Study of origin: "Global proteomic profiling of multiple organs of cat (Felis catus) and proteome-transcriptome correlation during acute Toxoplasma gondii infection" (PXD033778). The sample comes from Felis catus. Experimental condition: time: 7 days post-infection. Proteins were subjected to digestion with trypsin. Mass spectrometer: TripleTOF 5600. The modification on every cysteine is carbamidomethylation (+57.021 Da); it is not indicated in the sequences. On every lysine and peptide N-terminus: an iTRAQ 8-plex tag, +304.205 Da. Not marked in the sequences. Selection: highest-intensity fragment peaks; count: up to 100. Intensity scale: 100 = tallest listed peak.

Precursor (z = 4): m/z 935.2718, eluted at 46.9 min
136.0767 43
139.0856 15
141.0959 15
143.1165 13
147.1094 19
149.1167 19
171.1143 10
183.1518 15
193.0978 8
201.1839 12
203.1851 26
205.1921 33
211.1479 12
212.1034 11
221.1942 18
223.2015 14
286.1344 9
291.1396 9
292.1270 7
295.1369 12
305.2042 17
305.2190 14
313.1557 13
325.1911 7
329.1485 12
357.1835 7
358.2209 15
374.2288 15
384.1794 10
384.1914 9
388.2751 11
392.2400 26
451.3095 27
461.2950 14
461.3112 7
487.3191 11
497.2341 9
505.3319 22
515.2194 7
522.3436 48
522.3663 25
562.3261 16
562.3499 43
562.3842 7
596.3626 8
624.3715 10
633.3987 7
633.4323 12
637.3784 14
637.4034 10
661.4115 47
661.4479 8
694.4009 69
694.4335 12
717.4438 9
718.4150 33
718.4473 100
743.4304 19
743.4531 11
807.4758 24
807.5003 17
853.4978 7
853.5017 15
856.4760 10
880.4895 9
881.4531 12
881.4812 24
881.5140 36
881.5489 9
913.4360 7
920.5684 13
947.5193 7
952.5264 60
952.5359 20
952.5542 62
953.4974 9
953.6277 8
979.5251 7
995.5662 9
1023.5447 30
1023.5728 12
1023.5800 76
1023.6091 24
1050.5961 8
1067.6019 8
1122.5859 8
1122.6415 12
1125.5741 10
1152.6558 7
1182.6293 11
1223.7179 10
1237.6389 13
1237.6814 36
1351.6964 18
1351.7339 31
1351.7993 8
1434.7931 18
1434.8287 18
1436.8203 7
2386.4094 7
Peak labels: y1 +K = 451.31, y3 +DA = 637.38, y4 +G = 694.40, y5 +L = 807.48, y6 +L = 920.57, y9 +TAM = 1223.72, y11 +PN = 1434.79, b1 +S = 392.24, b2 +L = 505.33, b3 +G = 562.35, b4 +V = 661.41, b5 +G = 718.45, b6 +Y = 881.51, b7 +A = 952.54, b8 +A = 1023.58, b9 +V = 1122.64, b10 +D = 1237.68, b11 +N = 1351.73, b16^2 = 1152.66, b2-18 = 487.32, internal GYA = 292.13, Imm-Y = 136.08
Putative peptide: SLGVGYAAVDNPIFYKPNTAMLLGDAK
Conf.: 0.99
PTMs: only the fixed ones | Molecular formula: C150[13C]21H273N40[15N]3O47S | Calculated monoisotopic mass: 3737.0630 Da | Source protein: proton-translocating NAD(P)(+) transhydrogenase (NNT, A0ABI7ZK95) | Residues: 1046-1072 | Taxon: Felis catus | Order not shown by the fragments: P12-K16, P17-N18, T19-M21, D25-A26